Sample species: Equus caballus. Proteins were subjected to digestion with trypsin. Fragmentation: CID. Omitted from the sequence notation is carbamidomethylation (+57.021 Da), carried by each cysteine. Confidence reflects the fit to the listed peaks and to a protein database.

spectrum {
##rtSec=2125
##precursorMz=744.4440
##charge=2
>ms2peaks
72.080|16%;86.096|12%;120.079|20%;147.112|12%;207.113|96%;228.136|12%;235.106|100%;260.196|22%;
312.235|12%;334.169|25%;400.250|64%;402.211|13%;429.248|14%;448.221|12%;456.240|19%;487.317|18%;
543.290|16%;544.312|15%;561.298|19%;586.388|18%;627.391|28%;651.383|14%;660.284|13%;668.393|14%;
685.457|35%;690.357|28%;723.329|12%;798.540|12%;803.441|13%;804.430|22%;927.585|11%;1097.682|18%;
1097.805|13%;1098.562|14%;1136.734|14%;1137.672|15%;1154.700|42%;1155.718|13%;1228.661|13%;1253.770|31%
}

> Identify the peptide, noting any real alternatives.
SFVGGLELVVNLLK
Probability: 0.99

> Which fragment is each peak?
235.106 is b2 | 207.113 is a2 | 1154.700 is y11 | 685.457 is y6 | 1253.770 is y12 | 627.391 is y12++ | 690.357 is b7 | 334.169 is b3 | 260.196 is y2 | 120.079 is F immonium | 561.298 is b6 | 1097.682 is y10 | 586.388 is y5 | 487.317 is y4 | 543.290 is b6-H2O | 72.080 is V immonium | 1137.672 is y11-NH3 | 1098.562 is b11-NH3 | 803.441 is b8 | 86.096 is L/I immonium | 448.221 is b5 | 147.112 is y1 | 798.540 is y7 | 927.585 is y8

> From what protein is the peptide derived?
Outer dynein arm-docking complex subunit 2 (ODAD2, F6UYH7), residues 879 to 892.

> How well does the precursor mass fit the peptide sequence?
The mass error is -1.7 ppm, as the calculated m/z is 744.4452.